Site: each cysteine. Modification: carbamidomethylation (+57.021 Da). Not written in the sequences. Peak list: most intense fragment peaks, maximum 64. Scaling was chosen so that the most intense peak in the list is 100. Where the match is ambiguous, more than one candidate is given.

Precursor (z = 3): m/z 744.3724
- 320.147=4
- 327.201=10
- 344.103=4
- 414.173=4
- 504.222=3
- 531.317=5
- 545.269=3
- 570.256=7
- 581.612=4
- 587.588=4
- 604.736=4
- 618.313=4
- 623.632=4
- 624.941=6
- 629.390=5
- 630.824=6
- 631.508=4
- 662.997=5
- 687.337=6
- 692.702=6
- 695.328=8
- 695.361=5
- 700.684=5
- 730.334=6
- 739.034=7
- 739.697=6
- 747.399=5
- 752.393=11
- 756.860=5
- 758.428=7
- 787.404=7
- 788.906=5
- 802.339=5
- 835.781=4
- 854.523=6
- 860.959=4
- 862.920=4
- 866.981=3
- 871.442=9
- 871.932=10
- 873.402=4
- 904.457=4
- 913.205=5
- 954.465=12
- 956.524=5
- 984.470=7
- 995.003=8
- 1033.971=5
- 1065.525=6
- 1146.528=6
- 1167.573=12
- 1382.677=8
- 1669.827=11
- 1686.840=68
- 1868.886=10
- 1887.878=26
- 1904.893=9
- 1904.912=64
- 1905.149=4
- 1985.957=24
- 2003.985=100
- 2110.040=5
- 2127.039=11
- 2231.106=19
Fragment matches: nothing assigned
First choice: none found

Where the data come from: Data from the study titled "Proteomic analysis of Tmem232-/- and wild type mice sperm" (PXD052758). Derived from Mus musculus. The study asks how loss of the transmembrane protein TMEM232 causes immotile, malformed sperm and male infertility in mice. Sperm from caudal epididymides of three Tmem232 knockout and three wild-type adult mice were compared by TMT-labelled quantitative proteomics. Sample details: material: sperm from caudal epididymis; time: 8 weeks old; multiplexed genotypes: Tmem232 knockout and wild type. The peptides result from digestion with trypsin. The experiment used timsTOF Pro as its mass spectrometer. Fragments with a clear isotope pattern were recalculated as singly charged ions.